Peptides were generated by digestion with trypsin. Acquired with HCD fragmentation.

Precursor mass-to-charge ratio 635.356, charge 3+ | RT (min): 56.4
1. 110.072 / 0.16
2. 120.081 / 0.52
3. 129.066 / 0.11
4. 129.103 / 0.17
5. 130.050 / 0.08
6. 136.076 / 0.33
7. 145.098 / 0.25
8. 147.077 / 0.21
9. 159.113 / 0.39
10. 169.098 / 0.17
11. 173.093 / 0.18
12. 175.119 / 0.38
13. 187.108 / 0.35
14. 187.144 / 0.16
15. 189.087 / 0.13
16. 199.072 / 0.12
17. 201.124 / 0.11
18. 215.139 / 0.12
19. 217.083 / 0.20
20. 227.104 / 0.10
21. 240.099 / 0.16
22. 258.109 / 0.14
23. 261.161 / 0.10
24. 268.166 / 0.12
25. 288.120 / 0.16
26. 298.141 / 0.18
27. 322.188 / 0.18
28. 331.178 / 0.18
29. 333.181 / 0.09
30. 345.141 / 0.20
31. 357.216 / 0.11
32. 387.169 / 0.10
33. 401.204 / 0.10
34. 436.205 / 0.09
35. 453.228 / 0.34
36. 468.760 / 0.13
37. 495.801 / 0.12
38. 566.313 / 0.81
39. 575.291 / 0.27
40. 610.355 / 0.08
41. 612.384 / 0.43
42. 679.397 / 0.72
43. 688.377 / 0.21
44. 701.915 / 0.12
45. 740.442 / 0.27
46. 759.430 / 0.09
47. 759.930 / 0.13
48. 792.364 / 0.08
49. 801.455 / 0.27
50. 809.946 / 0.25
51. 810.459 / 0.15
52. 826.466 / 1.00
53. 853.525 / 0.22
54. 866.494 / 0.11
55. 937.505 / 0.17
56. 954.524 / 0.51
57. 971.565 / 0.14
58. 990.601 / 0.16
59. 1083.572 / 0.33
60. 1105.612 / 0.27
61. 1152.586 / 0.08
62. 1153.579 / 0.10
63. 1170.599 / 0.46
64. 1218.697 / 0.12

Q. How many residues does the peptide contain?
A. Peptide length = 17 residues.

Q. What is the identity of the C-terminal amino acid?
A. The residue is arginine (R).

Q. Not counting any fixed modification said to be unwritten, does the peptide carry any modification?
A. Modifications to report: none.

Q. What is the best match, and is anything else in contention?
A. ATLTDALIDHLQPIQVR
Confidence in the match: 99%

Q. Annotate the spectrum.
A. y1 +R (175.12), y5 (612.38), y6 +Q (740.44), y7 +L (853.53), y8++ +H (495.80), y9 +D (1105.61), y10 +I (1218.70), y12++ +AL (701.92), y13++ +D (759.43), y14++ +T (809.95), y15++ +L (866.49), b2 +AT (173.09), b3-H2O (268.17), a2 (145.10), TDA internal (288.12), LTDA internal (401.20), imm H (110.07), y13++ isotope (759.93)

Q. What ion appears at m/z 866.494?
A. Identity of m/z 866.494: y15++ - the last 15 residues (LTDALIDHLQPIQVR), charge 2+.